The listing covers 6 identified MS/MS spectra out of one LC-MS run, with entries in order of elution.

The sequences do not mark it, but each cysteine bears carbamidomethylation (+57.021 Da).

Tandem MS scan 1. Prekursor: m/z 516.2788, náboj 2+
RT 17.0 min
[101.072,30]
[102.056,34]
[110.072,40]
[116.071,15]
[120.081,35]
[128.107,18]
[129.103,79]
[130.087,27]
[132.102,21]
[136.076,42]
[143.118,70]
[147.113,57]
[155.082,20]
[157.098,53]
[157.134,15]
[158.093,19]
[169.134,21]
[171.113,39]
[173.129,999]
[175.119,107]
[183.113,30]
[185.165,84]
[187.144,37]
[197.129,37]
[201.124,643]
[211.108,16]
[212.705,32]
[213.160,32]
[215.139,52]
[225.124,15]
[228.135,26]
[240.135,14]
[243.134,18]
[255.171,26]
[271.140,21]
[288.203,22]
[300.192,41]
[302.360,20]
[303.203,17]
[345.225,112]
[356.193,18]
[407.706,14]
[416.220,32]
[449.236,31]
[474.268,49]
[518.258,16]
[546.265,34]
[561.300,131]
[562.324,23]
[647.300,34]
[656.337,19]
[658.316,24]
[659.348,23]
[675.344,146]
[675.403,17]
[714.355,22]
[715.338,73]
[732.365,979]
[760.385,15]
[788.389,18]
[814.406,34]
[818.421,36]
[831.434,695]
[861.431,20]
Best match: SLVGNSEGIR, confident
Chemical formula: C42H74N14O16; Matched intensity: 83%; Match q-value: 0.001
Identified fragments:
* 175.119 = y1
* 288.203 = y2
* 345.225 = y3
* 474.268 = y4
* 561.300 = y5
* 675.344 = y6
* 732.365 = y7
* 831.434 = y8
* 416.220 = y8++
* 201.124 = b2
* 300.192 = b3
* 158.093 = y1-NH3
* 658.316 = y6-NH3
* 714.355 = y7-H2O
* 715.338 = y7-NH3
* 814.406 = y8-NH3
* 407.706 = y8-NH3++
* 183.113 = b2-H2O
* 173.129 = a2
* 129.103 = VG-CO internal
* 143.118 = GI-CO internal
* 157.098 = VG internal
* 171.113 = GI internal
* 185.165 = LV-CO internal
* 213.160 = LV internal
* 271.140 = VGN internal
* 102.056 = imm. E

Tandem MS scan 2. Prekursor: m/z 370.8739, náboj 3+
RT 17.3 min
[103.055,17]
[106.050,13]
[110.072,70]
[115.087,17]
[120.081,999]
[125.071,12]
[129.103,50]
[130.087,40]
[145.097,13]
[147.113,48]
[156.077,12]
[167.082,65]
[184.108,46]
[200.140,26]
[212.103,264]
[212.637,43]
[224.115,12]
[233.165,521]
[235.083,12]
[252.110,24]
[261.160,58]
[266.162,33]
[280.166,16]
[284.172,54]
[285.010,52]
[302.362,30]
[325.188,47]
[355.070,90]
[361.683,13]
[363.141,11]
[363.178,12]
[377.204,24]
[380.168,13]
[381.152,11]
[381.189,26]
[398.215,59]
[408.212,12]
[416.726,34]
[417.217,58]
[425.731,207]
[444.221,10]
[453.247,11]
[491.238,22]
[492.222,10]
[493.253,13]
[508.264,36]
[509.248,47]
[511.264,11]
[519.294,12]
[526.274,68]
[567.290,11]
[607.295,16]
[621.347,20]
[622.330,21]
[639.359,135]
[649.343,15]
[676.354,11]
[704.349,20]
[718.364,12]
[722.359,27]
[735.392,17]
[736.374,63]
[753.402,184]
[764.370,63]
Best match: FLPNIQNHK, confident
Chemical formula: C51H79N15O13; Matched intensity: 81%; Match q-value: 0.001; Protein's organism: Legionella pneumophila
Identified fragments:
* 147.113 = y1
* 284.172 = y2
* 398.215 = y3
* 526.274 = y4
* 639.359 = y5
* 753.402 = y6
* 377.204 = y6++
* 425.731 = y7++
* 261.160 = b2
* 129.103 = y1-H2O
* 130.087 = y1-NH3
* 266.162 = y2-H2O
* 381.189 = y3-NH3
* 508.264 = y4-H2O
* 509.248 = y4-NH3
* 622.330 = y5-NH3
* 736.374 = y6-NH3
* 417.217 = y7-NH3++
* 233.165 = a2
* 184.108 = PN-CO internal
* 212.103 = PN internal
* 224.115 = NH-CO internal
* 252.110 = NH internal
* 325.188 = LPN internal
* 380.168 = QNH internal
* 453.247 = PNIQ internal
* 493.253 = IQNH internal
* 567.290 = PNIQN internal
* 704.349 = PNIQNH internal
* 110.072 = imm. H
* 120.081 = imm. F

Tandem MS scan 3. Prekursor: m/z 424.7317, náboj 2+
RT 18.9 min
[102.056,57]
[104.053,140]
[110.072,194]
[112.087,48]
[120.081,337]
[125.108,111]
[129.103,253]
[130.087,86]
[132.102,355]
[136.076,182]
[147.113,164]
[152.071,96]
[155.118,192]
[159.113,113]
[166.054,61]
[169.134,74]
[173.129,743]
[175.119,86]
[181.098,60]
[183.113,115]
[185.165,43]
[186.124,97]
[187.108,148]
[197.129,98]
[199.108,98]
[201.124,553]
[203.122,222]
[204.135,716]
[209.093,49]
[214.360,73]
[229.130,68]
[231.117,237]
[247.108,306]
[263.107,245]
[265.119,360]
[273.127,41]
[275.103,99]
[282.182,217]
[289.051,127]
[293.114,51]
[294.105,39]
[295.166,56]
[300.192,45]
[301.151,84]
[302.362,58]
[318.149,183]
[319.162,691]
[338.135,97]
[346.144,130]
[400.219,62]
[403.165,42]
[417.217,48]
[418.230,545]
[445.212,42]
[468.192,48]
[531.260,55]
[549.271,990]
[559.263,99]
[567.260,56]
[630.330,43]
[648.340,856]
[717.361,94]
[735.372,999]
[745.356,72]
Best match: LSVMVDGK, confident
Chemical formula: C36H65N9O12S; Matched intensity: 67%; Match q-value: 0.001; Protein's organism: Legionella pneumophila
Identified fragments:
* 147.113 = y1
* 204.135 = y2
* 319.162 = y3
* 418.230 = y4
* 549.271 = y5
* 648.340 = y6
* 735.372 = y7
* 201.124 = b2
* 300.192 = b3
* 129.103 = y1-H2O
* 130.087 = y1-NH3
* 186.124 = y2-H2O
* 187.108 = y2-NH3
* 301.151 = y3-H2O
* 400.219 = y4-H2O
* 531.260 = y5-H2O
* 630.330 = y6-H2O
* 717.361 = y7-H2O
* 183.113 = b2-H2O
* 282.182 = b3-H2O
* 173.129 = a2
* 203.122 = VM-CO internal
* 231.117 = VM internal
* 318.149 = SVM internal
* 346.144 = MVD internal
* 403.165 = MVDG internal
* 417.217 = SVMV internal
* 445.212 = VMVD internal
* 104.053 = imm. M

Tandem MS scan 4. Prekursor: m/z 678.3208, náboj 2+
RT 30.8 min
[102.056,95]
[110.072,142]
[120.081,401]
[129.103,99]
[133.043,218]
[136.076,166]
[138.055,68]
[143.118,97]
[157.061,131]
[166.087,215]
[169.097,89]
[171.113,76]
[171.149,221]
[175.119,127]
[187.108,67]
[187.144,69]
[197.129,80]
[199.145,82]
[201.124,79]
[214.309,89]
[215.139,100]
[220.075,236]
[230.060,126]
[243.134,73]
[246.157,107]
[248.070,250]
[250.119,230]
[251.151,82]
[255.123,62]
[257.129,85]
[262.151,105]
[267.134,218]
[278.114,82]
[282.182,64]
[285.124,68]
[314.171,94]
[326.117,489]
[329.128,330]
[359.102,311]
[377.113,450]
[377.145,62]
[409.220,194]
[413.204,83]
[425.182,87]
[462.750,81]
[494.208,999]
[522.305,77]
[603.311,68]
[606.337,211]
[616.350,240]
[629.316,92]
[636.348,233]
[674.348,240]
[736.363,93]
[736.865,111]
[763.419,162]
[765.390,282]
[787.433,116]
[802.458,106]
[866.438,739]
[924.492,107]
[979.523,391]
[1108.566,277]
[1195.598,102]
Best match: CSELTENIFSR, confident
Chemical formula: C56H90N16O21S; Matched intensity: 41%; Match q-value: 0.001; Protein's organism: Legionella pneumophila
Identified fragments:
* 175.119 = y1
* 262.151 = y2
* 409.220 = y3
* 522.305 = y4
* 636.348 = y5
* 765.390 = y6
* 866.438 = y7
* 979.523 = y8
* 1108.566 = y9
* 1195.598 = y10
* 248.070 = b2
* 377.113 = b3
* 230.060 = b2-H2O
* 359.102 = b3-H2O
* 133.043 = a1
* 220.075 = a2
* 102.056 = imm. E
* 120.081 = imm. F

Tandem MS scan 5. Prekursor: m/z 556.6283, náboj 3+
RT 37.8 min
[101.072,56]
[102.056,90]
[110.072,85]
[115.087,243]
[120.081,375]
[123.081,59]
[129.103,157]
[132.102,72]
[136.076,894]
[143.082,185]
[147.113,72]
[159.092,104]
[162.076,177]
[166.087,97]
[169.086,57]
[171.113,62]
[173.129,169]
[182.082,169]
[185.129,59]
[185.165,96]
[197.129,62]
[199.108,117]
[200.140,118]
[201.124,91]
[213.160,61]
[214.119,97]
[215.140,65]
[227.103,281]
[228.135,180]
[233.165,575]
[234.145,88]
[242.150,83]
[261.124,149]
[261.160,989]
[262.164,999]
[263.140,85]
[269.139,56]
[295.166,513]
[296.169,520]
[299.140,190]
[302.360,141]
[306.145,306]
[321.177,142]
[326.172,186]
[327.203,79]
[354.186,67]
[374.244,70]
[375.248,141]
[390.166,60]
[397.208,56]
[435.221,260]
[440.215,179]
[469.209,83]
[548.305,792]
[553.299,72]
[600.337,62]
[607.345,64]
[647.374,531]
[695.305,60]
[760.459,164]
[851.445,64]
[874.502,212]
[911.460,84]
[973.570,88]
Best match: AAYYPEVNLVLNSSK, confident
Chemical formula: C76H118N18O24; Matched intensity: 40%; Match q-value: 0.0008
Identified fragments:
* 147.113 = y1
* 234.145 = y2
* 321.177 = y3
* 435.221 = y4
* 548.305 = y5
* 647.374 = y6
* 760.459 = y7
* 874.502 = y8
* 973.570 = y9
* 600.337 = y11++
* 143.082 = b2
* 306.145 = b3
* 469.209 = b4
* 695.305 = b6
* 129.103 = y1-H2O
* 115.087 = a2
* 326.172 = PEV internal
* 327.203 = VNL internal
* 390.166 = YPE internal
* 440.215 = PEVN internal
* 553.299 = PEVNL internal
* 102.056 = imm. E
* 136.076 = imm. Y

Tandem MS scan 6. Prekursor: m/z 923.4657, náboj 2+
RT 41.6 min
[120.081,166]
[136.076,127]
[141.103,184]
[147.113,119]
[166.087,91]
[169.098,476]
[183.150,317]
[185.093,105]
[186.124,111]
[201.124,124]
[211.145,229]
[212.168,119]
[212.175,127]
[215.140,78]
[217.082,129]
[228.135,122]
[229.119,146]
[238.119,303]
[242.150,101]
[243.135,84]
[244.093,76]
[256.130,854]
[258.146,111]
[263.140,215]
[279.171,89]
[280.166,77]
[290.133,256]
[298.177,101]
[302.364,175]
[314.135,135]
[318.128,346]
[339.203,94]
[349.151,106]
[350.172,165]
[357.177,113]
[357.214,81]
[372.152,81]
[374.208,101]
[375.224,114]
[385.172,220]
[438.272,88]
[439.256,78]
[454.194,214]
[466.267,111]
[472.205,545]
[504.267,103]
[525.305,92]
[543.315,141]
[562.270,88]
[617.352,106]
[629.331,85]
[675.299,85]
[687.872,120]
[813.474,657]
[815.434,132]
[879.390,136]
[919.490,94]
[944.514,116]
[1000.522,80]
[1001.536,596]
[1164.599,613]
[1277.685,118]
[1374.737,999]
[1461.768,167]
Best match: TDPASPIYGMPVLEVEK, probable
Chemical formula: C83H132N18O27S; Matched intensity: 74%; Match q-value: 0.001
Identified fragments:
* 147.113 = y1
* 375.224 = y3
* 504.267 = y4
* 617.352 = y5
* 813.474 = y7
* 944.514 = y8
* 1001.536 = y9
* 1164.599 = y10
* 1277.685 = y11
* 1374.737 = y12
* 687.872 = y12++
* 1461.768 = y13
* 815.434 = y15++
* 217.082 = b2
* 314.135 = b3
* 385.172 = b4
* 472.205 = b5
* 258.146 = y2-H2O
* 357.214 = y3-H2O
* 454.194 = b5-H2O
* 357.177 = a4
* 141.103 = PA-CO internal
* 169.098 = PA internal
* 183.150 = PI-CO internal
* 185.093 = SP internal
* 201.124 = EV-CO internal
* 211.145 = PI internal
* 215.140 = LE-CO internal
* 229.119 = EV internal
* 238.119 = PAS-H2O internal
* 243.135 = LE internal
* 256.130 = PAS internal
* 280.166 = SPI-H2O internal
* 298.177 = SPI internal
* 374.208 = PIY internal
* 439.256 = PVLE internal
* 466.267 = PASPI internal
* 562.270 = PIYGM internal
* 629.331 = PASPIY internal
* 136.076 = imm. Y

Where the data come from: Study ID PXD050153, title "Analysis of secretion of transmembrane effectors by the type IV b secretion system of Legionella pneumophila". The sample under study is from Legionella pneumophila. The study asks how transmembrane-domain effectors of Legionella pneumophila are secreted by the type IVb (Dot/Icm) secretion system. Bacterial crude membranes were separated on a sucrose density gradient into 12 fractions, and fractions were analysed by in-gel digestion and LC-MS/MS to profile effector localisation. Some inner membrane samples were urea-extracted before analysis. The digesting enzyme was trypsin. Instrument = Q Exactive; fragmentation = HCD.